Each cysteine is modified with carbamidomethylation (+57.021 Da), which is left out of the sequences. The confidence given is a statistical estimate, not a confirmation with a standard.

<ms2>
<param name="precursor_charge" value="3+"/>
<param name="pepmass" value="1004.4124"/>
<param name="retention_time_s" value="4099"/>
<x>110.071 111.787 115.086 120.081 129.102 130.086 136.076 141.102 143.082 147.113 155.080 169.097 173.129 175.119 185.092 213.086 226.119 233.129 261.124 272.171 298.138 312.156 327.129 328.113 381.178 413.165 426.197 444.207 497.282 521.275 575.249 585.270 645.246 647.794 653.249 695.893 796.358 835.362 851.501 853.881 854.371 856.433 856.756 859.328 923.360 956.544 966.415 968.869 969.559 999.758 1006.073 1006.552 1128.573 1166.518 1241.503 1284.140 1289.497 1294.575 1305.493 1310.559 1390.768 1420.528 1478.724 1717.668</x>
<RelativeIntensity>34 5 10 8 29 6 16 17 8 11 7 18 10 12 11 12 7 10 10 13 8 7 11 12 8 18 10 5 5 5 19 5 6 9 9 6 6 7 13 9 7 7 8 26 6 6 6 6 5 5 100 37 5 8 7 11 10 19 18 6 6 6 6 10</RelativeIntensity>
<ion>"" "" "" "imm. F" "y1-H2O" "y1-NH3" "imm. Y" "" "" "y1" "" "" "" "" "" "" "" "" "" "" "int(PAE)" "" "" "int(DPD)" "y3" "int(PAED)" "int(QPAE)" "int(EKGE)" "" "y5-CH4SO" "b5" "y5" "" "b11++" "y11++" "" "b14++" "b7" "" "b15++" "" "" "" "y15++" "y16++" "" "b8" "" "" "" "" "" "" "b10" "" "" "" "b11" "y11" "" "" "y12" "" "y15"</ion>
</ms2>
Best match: MEKGEPYMSIQPAEDPDDYDDGFSM[Oxidation]K
Certainty: high
Mods: oxidation on M25; Elemental formula: C128H187N29O49S3; Precursor mass error: -1.4 ppm; Explained intensity: 39%; Cleavages seen: 10 of 25; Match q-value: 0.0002; Protein match: SWI/SNF-related matrix-associated actin-dependent regulator of chromatin subfamily E member 1 (SMARCE1, Q969G3); Residues: 164-189

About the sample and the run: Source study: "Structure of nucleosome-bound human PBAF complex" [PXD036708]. The sample is from Homo sapiens. Experimental condition: strain: Expi293F; material: purified recombinant PBAF complex bound to acetylated nucleosome; treatment: DSS cross-linking with ADP-BeF3. Digest: trypsin. Instrument: Q Exactive; fragmentation: HCD.